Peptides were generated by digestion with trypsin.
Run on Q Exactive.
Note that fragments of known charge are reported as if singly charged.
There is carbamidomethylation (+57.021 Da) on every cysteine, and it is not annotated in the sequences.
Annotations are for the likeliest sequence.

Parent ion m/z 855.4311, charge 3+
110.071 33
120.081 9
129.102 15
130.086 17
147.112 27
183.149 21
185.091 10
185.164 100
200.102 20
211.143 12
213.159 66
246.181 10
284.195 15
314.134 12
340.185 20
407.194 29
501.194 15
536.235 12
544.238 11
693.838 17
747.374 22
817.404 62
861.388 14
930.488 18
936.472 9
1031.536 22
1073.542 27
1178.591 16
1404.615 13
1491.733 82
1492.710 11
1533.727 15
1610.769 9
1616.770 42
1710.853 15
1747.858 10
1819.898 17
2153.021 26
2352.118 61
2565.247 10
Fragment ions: -
Putative peptide: none found
Neutral mass: 2563.271 Da